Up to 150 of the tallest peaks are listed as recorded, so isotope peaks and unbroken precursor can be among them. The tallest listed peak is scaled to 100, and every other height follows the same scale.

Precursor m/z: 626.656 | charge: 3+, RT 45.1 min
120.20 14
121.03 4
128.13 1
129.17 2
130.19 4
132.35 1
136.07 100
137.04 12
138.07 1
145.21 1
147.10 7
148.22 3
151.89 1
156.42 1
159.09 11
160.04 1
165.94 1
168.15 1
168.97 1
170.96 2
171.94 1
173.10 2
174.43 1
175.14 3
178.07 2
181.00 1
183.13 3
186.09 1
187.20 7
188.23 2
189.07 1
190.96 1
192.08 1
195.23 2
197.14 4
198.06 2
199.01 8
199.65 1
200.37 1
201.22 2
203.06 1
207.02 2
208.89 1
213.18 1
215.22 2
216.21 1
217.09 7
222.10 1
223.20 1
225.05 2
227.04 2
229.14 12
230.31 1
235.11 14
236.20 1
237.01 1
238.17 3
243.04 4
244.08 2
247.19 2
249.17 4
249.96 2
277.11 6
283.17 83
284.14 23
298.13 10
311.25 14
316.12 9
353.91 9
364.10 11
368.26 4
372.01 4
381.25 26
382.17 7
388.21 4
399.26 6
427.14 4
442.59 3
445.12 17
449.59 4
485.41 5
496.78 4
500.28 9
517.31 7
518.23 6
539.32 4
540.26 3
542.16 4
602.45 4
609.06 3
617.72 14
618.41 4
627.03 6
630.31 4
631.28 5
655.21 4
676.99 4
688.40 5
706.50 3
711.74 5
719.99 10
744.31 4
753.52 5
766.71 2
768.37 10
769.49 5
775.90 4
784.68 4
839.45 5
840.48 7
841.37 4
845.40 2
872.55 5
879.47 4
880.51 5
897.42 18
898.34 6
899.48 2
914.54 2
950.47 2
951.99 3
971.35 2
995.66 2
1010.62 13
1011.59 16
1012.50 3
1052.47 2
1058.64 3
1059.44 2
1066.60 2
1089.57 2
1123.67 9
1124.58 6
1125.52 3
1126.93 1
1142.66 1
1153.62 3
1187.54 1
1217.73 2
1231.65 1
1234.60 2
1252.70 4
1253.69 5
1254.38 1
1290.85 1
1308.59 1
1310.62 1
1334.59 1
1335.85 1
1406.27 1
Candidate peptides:
1) YFESVEIIELHHPHK 0.99
Modifications: none
Molecular formula: C88H128N22O24
Monoisotopic mass: 1876.9472 Da
Intensity explained: 44%
Bond coverage: 10 of 14
Protein: 4-hydroxy-tetrahydrodipicolinate reductase (dapB, A0QVR3)
Protein positions: 122-136
Identified fragments: 136.07 Imm-Y, 283.17 a2, 381.25 y3, 897.42 y7, 311.25 b2, 120.20 Imm-F, 1010.62 y8, 364.10 y3-NH3, 719.99 y12++, 768.37 y6, 1123.67 y9, 500.28 y4-H2O or b12+++, 382.17 y3 isotope, 147.10 y1, 1124.58 y9 isotope, 898.34 y7 isotope, 769.49 y6 isotope, 1252.70 y10, 784.68 y13++, 655.21 y5

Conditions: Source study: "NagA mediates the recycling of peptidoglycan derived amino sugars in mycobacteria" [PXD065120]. This sample is of Mycolicibacterium smegmatis origin. Experimental condition: material: whole cells; medium: Middlebrook 7H9; time: mid-exponential phase (OD600 0.8); genotype: nagA deletion mutant. Proteolytic enzyme: trypsin. These spectra were measured on Orbitrap Fusion. Expect fragment mass errors of up to 0.5 m/z.